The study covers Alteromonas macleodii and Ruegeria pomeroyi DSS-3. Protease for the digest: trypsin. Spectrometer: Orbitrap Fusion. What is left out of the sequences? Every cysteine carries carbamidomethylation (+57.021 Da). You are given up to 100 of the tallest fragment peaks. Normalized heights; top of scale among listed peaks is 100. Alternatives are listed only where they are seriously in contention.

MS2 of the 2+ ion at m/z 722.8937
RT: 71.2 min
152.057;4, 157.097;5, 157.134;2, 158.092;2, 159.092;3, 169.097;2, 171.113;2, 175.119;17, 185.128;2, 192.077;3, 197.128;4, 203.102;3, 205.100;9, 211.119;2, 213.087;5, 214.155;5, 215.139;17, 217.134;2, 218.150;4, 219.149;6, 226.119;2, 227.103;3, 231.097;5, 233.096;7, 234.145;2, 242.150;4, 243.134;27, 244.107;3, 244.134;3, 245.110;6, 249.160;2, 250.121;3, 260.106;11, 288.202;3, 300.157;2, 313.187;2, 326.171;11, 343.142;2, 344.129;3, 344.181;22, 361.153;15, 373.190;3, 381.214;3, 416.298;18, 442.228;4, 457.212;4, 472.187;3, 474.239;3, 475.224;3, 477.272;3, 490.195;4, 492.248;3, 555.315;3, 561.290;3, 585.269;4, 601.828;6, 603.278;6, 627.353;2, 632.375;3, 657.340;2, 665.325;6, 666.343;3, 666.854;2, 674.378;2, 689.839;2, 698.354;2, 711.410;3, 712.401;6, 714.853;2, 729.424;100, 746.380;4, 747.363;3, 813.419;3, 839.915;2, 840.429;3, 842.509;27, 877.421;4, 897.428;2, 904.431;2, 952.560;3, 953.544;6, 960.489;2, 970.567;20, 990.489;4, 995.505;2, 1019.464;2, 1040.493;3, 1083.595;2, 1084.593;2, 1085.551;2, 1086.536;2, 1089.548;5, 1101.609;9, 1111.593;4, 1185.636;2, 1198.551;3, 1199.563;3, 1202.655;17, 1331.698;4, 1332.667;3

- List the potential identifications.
  IETMQIPTDKIR - high

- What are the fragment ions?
  158.092 y1-NH3 | 175.119 y1 | 203.102 int. ET-CO | 205.100 int. TM-CO | 213.087 int. ET-H2O | 214.155 int. QI-CO | 215.139 a2 | 231.097 int. ET | 233.096 int. TM | 242.150 int. QI | 243.134 b2 | 260.106 int. MQ | 288.202 y2 | 326.171 b3-H2O | 343.142 int. TMQ-H2O | 344.181 b3 | 361.153 int. TMQ | 373.190 int. MQI | 416.298 y3 | 442.228 int. PTDK | 457.212 b4-H2O | 474.239 int. TMQI | 475.224 b4 | 477.272 y8-NH3^2+ | 490.195 int. ETMQ | 555.315 int. PTDKI | 585.269 b5-H2O | 601.828 y10^2+ | 603.278 b5 | 632.375 y5 | 698.354 b6-H2O | 711.410 y6-H2O | 712.401 y6-NH3 | 729.424 y6 | 813.419 b7 | 842.509 y7 | 952.560 y8-H2O | 953.544 y8-NH3 | 970.567 y8 | 1083.595 y9-H2O | 1084.593 y9-H2O M+1 | 1101.609 y9 | 1185.636 y10-NH3 | 1202.655 y10 | 1331.698 y11